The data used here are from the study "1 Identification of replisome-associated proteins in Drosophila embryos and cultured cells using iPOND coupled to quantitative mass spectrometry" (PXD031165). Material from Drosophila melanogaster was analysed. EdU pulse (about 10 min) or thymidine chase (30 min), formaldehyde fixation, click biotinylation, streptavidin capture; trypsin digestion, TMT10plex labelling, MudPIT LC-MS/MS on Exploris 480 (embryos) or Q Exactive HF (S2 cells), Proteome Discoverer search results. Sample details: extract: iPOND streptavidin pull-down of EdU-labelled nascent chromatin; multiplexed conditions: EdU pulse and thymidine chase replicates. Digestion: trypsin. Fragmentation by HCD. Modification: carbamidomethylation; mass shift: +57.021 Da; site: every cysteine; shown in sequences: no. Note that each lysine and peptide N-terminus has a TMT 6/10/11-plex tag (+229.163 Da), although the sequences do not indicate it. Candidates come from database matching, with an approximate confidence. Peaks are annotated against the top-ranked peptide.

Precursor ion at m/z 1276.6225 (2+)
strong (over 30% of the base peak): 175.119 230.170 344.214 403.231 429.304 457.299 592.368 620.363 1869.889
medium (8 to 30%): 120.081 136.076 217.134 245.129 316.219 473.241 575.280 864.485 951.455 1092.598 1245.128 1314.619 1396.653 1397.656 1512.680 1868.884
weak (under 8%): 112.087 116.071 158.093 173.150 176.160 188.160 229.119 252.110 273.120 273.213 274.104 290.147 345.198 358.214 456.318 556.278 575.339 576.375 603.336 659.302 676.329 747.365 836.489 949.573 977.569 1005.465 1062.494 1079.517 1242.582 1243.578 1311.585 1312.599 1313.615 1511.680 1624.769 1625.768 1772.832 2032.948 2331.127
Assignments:
112.09,R-NH3 immonium
120.08,F immonium
136.08,Y immonium
158.09,y1-NH3+
175.12,y1+
217.13,int(PF-CO)
229.12,int(ID)
230.17,tag ion
245.13,int(PF)
273.12,y2-NH3+
274.10,int(TGD)
290.15,y2+
316.22,a1+
344.21,b1+
358.21,int(PFI)
403.23,y3+
429.30,a2+
457.30,b2+
473.24,int(PFID)
575.28,y5+
592.37,a3+
603.34,b3-NH3+
620.36,b3+
659.30,y6-NH3+
676.33,y6+
747.37,y7+
836.49,a5+
864.49,b5+
949.57,a6+
951.46,y9+
977.57,b6+
1062.49,y10-NH3+
1079.52,y10+
1092.60,b7+
1242.58,y11+
1243.58,y11+ 13C
1313.62,y12+
1314.62,y12+ 13C
1396.65,y13-CH4SO+
1397.66,y13-CH4SO+ 13C
1511.68,y14-CH4SO+
1512.68,y14-CH4SO+ 13C
1624.77,y15-CH4SO+
1625.77,y15-CH4SO+ 13C
1868.88,y17-CH4SO+
Possible sequences:
- NLYPFIDM(ox)AYQGFATGDIDR | secure
Precursor error: +1.9 ppm
Intensity explained: 85%
Cleavages seen: 16 of 19
Neutral mass: 2551.230 Da
Residues the ladder does not order: P4-F5, G12-F13, G16-D17